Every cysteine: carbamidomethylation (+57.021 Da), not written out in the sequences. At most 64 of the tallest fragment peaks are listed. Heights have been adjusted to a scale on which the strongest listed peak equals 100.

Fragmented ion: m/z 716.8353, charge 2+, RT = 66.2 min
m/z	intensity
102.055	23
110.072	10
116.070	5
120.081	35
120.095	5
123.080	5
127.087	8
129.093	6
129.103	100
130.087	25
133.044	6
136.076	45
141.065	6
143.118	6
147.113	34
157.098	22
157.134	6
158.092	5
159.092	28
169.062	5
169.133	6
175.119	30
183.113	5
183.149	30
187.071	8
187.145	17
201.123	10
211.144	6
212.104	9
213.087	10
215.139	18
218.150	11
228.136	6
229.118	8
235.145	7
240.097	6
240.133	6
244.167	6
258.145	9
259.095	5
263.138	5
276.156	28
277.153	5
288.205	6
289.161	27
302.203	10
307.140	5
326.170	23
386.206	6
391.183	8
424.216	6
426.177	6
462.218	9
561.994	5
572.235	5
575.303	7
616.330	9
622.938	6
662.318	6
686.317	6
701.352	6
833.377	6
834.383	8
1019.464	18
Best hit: GVEGAWEELADEK [high]
Modifications: none; Calculated monoisotopic mass: 1431.6518 Da; Bond coverage: 8 of 12; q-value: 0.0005; Precursor neutral mass: 1431.656 Da
Explained peaks:
102.055	23	immonium E
110.072	10	unknown
116.070	5	unknown
120.081	35	unknown
120.095	5	unknown
123.080	5	unknown
127.087	8	unknown
129.093	6	unknown
129.103	100	a(2)
130.087	25	y(1)-NH3
133.044	6	unknown
136.076	45	unknown
141.065	6	unknown
143.118	6	unknown
147.113	34	y(1)
157.098	22	b(2)
157.134	6	unknown
158.092	5	unknown
159.092	28	immonium W
169.062	5	unknown
169.133	6	unknown
175.119	30	unknown
183.113	5	unknown
183.149	30	unknown
187.071	8	unknown
187.145	17	unknown
201.123	10	unknown
211.144	6	unknown
212.104	9	unknown
213.087	10	unknown
215.139	18	unknown
218.150	11	unknown
228.136	6	unknown
229.118	8	unknown
235.145	7	unknown
240.097	6	unknown
240.133	6	unknown
244.167	6	unknown
258.145	9	a(3)
259.095	5	unknown
263.138	5	unknown
276.156	28	y(2)
277.153	5	unknown
288.205	6	unknown
289.161	27	unknown
302.203	10	unknown
307.140	5	unknown
326.170	23	unknown
386.206	6	unknown
391.183	8	y(3)
424.216	6	unknown
426.177	6	unknown
462.218	9	y(4)
561.994	5	unknown
572.235	5	unknown
575.303	7	y(5)
616.330	9	unknown
622.938	6	unknown
662.318	6	unknown
686.317	6	unknown
701.352	6	unknown
833.377	6	y(7)
834.383	8	unknown
1019.464	18	y(8)

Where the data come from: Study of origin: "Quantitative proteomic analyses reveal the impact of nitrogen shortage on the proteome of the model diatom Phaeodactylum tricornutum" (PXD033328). Taxonomy: Phaeodactylum tricornutum. Conditions of this sample: strain: Pt1 CCMP2561; material: cells; time: 7 days. Protease used: trypsin. Instrument: Q Exactive HF; fragmentation: HCD.